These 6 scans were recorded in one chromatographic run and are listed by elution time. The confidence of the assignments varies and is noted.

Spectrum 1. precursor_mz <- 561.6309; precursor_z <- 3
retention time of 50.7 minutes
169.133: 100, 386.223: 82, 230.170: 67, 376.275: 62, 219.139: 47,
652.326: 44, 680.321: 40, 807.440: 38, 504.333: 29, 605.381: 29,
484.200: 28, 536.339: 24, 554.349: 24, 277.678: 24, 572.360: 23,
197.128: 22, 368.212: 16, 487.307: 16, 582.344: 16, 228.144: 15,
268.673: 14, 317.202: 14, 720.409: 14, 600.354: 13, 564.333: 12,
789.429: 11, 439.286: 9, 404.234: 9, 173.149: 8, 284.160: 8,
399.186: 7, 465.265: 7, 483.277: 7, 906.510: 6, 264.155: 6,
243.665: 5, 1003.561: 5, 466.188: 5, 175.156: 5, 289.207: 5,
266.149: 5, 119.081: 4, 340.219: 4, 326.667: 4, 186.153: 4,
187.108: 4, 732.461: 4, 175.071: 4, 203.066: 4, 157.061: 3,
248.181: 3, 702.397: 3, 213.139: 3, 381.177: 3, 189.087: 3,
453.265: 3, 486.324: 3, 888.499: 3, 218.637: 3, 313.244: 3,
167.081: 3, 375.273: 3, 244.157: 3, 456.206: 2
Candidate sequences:
1) (tmt)-SS(ph)PVPVSDTQK(tmt) | 0.99
Mass error: +0.9 ppm
Residues whose order the peaks leave open: none
Peak identities:
169.133: 100 internal-PV-CO, 386.223: 82 b2-H3PO4, 230.170: 67 intact tag, 376.275: 62 y1, 219.139: 47 none,
652.326: 44 a4, 680.321: 40 b4, 807.440: 38 y5, 504.333: 29 y2, 605.381: 29 y3,
484.200: 28 b2, 536.339: 24 none, 554.349: 24 none, 277.678: 24 none, 572.360: 23 none,
197.128: 22 internal-PV, 368.212: 16 y8+++, 487.307: 16 y2-NH3, 582.344: 16 b4-H3PO4, 228.144: 15 none,
268.673: 14 none, 317.202: 14 b1, 720.409: 14 y4, 600.354: 13 none, 564.333: 12 none,
789.429: 11 y5-H2O, 439.286: 9 none, 404.234: 9 none, 173.149: 8 none, 284.160: 8 internal-PVS,
399.186: 7 internal-PVSD, 465.265: 7 none, 483.277: 7 b3-H3PO4, 906.510: 6 y6, 264.155: 6 none,
243.665: 5 none, 1003.561: 5 y7, 466.188: 5 b2-H2O, 175.156: 5 none, 289.207: 5 a1,
266.149: 5 internal-PVS-H2O, 119.081: 4 none, 340.219: 4 none, 326.667: 4 none, 186.153: 4 none,
187.108: 4 internal-VS, 732.461: 4 none, 175.071: 4 internal-SD-CO, 203.066: 4 internal-SD, 157.061: 3 none,
248.181: 3 none, 702.397: 3 y4-H2O, 213.139: 3 none, 381.177: 3 none, 189.087: 3 none,
453.265: 3 none, 486.324: 3 y2-H2O, 888.499: 3 y6-H2O, 218.637: 3 none, 313.244: 3 none,
167.081: 3 none, 375.273: 3 none, 244.157: 3 y2-NH3++, 456.206: 2 a2

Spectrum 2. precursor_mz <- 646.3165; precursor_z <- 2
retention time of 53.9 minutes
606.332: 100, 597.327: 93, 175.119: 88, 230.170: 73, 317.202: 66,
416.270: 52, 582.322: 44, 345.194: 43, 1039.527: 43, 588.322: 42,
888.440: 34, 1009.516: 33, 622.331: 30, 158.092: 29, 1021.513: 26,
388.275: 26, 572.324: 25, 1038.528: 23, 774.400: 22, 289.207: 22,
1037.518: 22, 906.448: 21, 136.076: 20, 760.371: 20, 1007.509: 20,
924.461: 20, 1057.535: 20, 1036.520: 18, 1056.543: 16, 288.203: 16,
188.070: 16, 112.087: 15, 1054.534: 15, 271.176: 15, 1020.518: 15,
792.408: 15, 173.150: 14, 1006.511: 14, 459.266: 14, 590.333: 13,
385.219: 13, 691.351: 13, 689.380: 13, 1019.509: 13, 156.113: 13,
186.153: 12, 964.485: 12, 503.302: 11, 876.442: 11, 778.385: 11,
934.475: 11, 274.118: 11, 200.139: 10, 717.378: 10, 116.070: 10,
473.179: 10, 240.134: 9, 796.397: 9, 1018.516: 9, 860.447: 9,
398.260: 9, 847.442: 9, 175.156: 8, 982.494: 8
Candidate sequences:
1) (tmt)-SVSS(ph)YGNIR | 0.99
Mass error: +0.9 ppm
Residues whose order the peaks leave open: G6-N7
Peak identities:
606.332: 100 none, 597.327: 93 precursor-H3PO4++, 175.119: 88 y1, 230.170: 73 intact tag, 317.202: 66 b1,
416.270: 52 b2, 582.322: 44 none, 345.194: 43 none, 1039.527: 43 none, 588.322: 42 none,
888.440: 34 none, 1009.516: 33 none, 622.331: 30 y5, 158.092: 29 y1-NH3, 1021.513: 26 none,
388.275: 26 a2, 572.324: 25 b4-H3PO4, 1038.528: 23 none, 774.400: 22 none, 289.207: 22 a1,
1037.518: 22 none, 906.448: 21 b7-H3PO4, 136.076: 20 imm Y, 760.371: 20 none, 1007.509: 20 none,
924.461: 20 none, 1057.535: 20 none, 1036.520: 18 none, 1056.543: 16 none, 288.203: 16 y2,
188.070: 16 none, 112.087: 15 imm R-NH3, 1054.534: 15 none, 271.176: 15 y2-NH3, 1020.518: 15 none,
792.408: 15 b6-H3PO4, 173.150: 14 none, 1006.511: 14 none, 459.266: 14 y4, 590.333: 13 none,
385.219: 13 y3-NH3, 691.351: 13 y6-H3PO4, 689.380: 13 none, 1019.509: 13 none, 156.113: 13 none,
186.153: 12 none, 964.485: 12 none, 503.302: 11 b3, 876.442: 11 none, 778.385: 11 y7-H3PO4,
934.475: 11 none, 274.118: 11 none, 200.139: 10 none, 717.378: 10 none, 116.070: 10 none,
473.179: 10 none, 240.134: 9 none, 796.397: 9 none, 1018.516: 9 none, 860.447: 9 none,
398.260: 9 b2-H2O, 847.442: 9 none, 175.156: 8 none, 982.494: 8 none

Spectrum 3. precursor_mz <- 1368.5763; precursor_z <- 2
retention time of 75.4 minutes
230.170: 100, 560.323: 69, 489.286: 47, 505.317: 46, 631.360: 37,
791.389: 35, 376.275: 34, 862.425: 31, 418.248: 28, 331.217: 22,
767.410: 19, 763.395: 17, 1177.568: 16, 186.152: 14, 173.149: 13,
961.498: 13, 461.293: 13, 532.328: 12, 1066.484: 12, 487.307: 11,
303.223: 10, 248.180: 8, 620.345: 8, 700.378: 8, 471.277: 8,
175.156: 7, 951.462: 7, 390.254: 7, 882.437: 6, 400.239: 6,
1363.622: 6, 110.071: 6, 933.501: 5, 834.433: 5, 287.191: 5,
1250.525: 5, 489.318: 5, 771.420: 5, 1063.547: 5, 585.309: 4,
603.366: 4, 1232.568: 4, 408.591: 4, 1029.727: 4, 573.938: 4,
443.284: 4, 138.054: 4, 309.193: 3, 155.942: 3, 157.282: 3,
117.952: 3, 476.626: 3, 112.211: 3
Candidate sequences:
1) (tmt)-TSAAAC(cam)AVTDLS(ph)DDS(ph)DFDEK(tmt) | 0.95
Mass error: +1.9 ppm
Residues whose order the peaks leave open: T9-D10, L11-S15
Peak identities:
230.170: 100 intact tag, 560.323: 69 b4, 489.286: 47 b3, 505.317: 46 y2, 631.360: 37 b5,
791.389: 35 b6, 376.275: 34 y1, 862.425: 31 b7, 418.248: 28 b2, 331.217: 22 b1,
767.410: 19 y4, 763.395: 17 a6, 1177.568: 16 b10, 186.152: 14 none, 173.149: 13 none,
961.498: 13 b8, 461.293: 13 a3, 532.328: 12 a4, 1066.484: 12 y7-H3PO4, 487.307: 11 y2-H2O,
303.223: 10 a1, 248.180: 8 none, 620.345: 8 y3, 700.378: 8 none, 471.277: 8 b3-H2O,
175.156: 7 none, 951.462: 7 y6-H3PO4, 390.254: 7 a2, 882.437: 6 y5, 400.239: 6 b2-H2O,
1363.622: 6 none, 110.071: 6 none, 933.501: 5 a8, 834.433: 5 a7, 287.191: 5 none,
1250.525: 5 none, 489.318: 5 none, 771.420: 5 none, 1063.547: 5 none, 585.309: 4 none,
603.366: 4 a5, 1232.568: 4 none, 408.591: 4 none, 1029.727: 4 none, 573.938: 4 none,
443.284: 4 none, 138.054: 4 none, 309.193: 3 none, 155.942: 3 none, 157.282: 3 none,
117.952: 3 none, 476.626: 3 none, 112.211: 3 none

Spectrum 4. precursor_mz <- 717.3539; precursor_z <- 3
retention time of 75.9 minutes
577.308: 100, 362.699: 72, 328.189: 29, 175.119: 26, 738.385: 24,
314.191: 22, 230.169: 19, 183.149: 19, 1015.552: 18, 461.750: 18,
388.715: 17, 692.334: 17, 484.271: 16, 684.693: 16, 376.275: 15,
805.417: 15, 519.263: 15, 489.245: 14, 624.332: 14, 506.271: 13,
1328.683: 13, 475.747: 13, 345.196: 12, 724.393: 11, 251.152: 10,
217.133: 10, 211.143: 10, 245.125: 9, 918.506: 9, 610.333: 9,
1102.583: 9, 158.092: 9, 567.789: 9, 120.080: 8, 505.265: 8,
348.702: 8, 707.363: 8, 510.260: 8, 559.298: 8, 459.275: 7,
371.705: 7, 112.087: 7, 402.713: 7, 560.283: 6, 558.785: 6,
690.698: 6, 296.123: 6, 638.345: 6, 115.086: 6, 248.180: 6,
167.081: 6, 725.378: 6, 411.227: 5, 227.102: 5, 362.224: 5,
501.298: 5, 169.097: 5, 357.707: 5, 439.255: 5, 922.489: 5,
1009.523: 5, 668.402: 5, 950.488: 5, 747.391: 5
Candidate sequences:
1) (tmt)-DRPGS(ph)PESPLLDAPFSR | 0.99
Mass error: -0.4 ppm
Residues whose order the peaks leave open: P3-G4, P6-E7, P14-S16
Peak identities:
577.308: 100 y5, 362.699: 72 b5-H3PO4++, 328.189: 29 b4++, 175.119: 26 y1, 738.385: 24 b12-H3PO4++,
314.191: 22 none, 230.169: 19 intact tag, 183.149: 19 internal-PL-CO, 1015.552: 18 y9, 461.750: 18 none,
388.715: 17 none, 692.334: 17 y6, 484.271: 16 b2-NH3, 684.693: 16 precursor-H3PO4+++, 376.275: 15 none,
805.417: 15 y7, 519.263: 15 b8-H3PO4++, 489.245: 14 y4-NH3, 624.332: 14 b10-H3PO4++, 506.271: 13 y4,
1328.683: 13 y12, 475.747: 13 b7-H3PO4++, 345.196: 12 b1, 724.393: 11 b5-H3PO4, 251.152: 10 b2++,
217.133: 10 none, 211.143: 10 internal-PL, 245.125: 9 y2-NH3, 918.506: 9 y8, 610.333: 9 none,
1102.583: 9 y10, 158.092: 9 y1-NH3, 567.789: 9 b9-H3PO4++, 120.080: 8 imm F, 505.265: 8 none,
348.702: 8 none, 707.363: 8 none, 510.260: 8 none, 559.298: 8 y5-H2O, 459.275: 7 none,
371.705: 7 none, 112.087: 7 imm R-NH3, 402.713: 7 none, 560.283: 6 y5-NH3, 558.785: 6 none,
690.698: 6 none, 296.123: 6 none, 638.345: 6 b4-NH3, 115.086: 6 none, 248.180: 6 none,
167.081: 6 none, 725.378: 6 none, 411.227: 5 b6-H3PO4++, 227.102: 5 internal-PE, 362.224: 5 none,
501.298: 5 b2, 169.097: 5 internal-AP, 357.707: 5 none, 439.255: 5 internal-PLLD, 922.489: 5 none,
1009.523: 5 none, 668.402: 5 none, 950.488: 5 b7-H3PO4, 747.391: 5 none

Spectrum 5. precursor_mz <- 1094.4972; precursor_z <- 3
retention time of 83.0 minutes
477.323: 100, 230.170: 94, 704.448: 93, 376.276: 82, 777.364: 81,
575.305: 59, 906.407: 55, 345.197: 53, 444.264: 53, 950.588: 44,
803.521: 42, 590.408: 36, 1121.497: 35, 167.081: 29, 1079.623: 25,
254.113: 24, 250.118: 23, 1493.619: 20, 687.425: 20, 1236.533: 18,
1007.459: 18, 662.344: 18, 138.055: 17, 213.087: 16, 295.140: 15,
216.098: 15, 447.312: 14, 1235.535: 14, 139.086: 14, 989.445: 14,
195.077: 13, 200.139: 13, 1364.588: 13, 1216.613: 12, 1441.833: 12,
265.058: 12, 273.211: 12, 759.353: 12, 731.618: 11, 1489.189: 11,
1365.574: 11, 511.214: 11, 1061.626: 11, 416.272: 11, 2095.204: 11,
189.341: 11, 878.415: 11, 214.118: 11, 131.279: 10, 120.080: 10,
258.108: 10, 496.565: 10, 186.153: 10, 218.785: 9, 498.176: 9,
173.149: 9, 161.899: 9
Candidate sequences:
1) (tmt)-DVMSDETNNEETES(ph)PSQEFVNITK(tmt) | 0.75
2) (tmt)-DVMSDETNNEETESPS(ph)QEFVNITK(tmt) | 0.15
Peak identities for the first candidate:
477.323: 100 y2, 230.170: 94 intact tag, 704.448: 93 y4, 376.276: 82 y1, 777.364: 81 b5,
575.305: 59 b3, 906.407: 55 b6, 345.197: 53 b1, 444.264: 53 b2, 950.588: 44 y6,
803.521: 42 y5, 590.408: 36 y3, 1121.497: 35 b8, 167.081: 29 none, 1079.623: 25 y7,
254.113: 24 none, 250.118: 23 none, 1493.619: 20 b11, 687.425: 20 y4-NH3, 1236.533: 18 b9 iso1,
1007.459: 18 b7, 662.344: 18 b4, 138.055: 17 none, 213.087: 16 none, 295.140: 15 none,
216.098: 15 internal-TN, 447.312: 14 none, 1235.535: 14 b9, 139.086: 14 none, 989.445: 14 b7-H2O,
195.077: 13 none, 200.139: 13 none, 1364.588: 13 b10, 1216.613: 12 none, 1441.833: 12 none,
265.058: 12 internal-S(ph)P, 273.211: 12 none, 759.353: 12 b5-H2O, 731.618: 11 none, 1489.189: 11 none,
1365.574: 11 none, 511.214: 11 none, 1061.626: 11 y7-H2O, 416.272: 11 a2, 2095.204: 11 none,
189.341: 11 none, 878.415: 11 a6, 214.118: 11 internal-VN, 131.279: 10 none, 120.080: 10 imm F,
258.108: 10 internal-QE, 496.565: 10 none, 186.153: 10 none, 218.785: 9 none, 498.176: 9 none,
173.149: 9 none, 161.899: 9 none

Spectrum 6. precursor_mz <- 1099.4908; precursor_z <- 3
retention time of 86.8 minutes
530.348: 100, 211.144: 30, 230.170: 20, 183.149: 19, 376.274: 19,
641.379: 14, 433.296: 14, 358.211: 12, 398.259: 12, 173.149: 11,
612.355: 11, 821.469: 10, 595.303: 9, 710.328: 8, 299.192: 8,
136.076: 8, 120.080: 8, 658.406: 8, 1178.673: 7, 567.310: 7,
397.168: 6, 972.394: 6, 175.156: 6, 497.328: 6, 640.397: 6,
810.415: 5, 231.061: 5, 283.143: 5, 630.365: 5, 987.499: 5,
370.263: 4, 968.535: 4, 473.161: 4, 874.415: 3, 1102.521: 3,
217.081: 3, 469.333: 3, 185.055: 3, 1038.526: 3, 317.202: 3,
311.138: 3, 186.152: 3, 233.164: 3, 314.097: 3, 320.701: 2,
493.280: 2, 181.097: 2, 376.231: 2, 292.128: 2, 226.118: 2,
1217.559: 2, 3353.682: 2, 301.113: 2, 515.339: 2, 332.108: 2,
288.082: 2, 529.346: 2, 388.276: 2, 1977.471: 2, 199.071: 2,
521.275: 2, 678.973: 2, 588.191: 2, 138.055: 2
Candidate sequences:
1) (tmt)-S(ph)VVDM(ox)DLDDTDDGDDNAPLFYQPGK(tmt) | 0.99
Mass error: -0.5 ppm
Residues whose order the peaks leave open: M5-D6, L7-A17, P18-L19
Peak identities:
530.348: 100 y3, 211.144: 30 internal-PL, 230.170: 20 intact tag, 183.149: 19 internal-PL-CO, 376.274: 19 y1,
641.379: 14 y4-NH3, 433.296: 14 y2, 358.211: 12 internal-PLF, 398.259: 12 b2-H3PO4, 173.149: 11 none,
612.355: 11 b4-H3PO4, 821.469: 10 y5, 595.303: 9 b3, 710.328: 8 b4, 299.192: 8 none,
136.076: 8 imm Y, 120.080: 8 imm F, 658.406: 8 y4, 1178.673: 7 y8, 567.310: 7 a3,
397.168: 6 b1, 972.394: 6 b6, 175.156: 6 none, 497.328: 6 b3-H3PO4, 640.397: 6 y4-H2O,
810.415: 5 none, 231.061: 5 internal-DD, 283.143: 5 internal-FY-CO, 630.365: 5 none, 987.499: 5 b7-H3PO4,
370.263: 4 none, 968.535: 4 y6, 473.161: 4 none, 874.415: 3 b6-H3PO4, 1102.521: 3 b8-H3PO4,
217.081: 3 internal-DT, 469.333: 3 none, 185.055: 3 none, 1038.526: 3 none, 317.202: 3 none,
311.138: 3 internal-FY, 186.152: 3 none, 233.164: 3 none, 314.097: 3 internal-DDT-H2O, 320.701: 2 none,
493.280: 2 none, 181.097: 2 none, 376.231: 2 none, 292.128: 2 internal-YQ, 226.118: 2 internal-QP,
1217.559: 2 b9-H3PO4, 3353.682: 2 none, 301.113: 2 internal-DNA, 515.339: 2 none, 332.108: 2 internal-DDT,
288.082: 2 internal-DDG, 529.346: 2 none, 388.276: 2 none, 1977.471: 2 none, 199.071: 2 internal-DT-H2O,
521.275: 2 internal-PLFY, 678.973: 2 none, 588.191: 2 none, 138.055: 2 none

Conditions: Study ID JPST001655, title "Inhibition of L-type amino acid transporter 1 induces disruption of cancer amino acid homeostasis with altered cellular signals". This one is from Homo sapiens. Recorded for this sample: material: biliary tract cancer cells; strain: KKU-100; time: 15 min; extract: Fe(III)-IMAC phosphopeptide enrichment. The digest was prepared with trypsin. Instrument for these spectra: Q Exactive.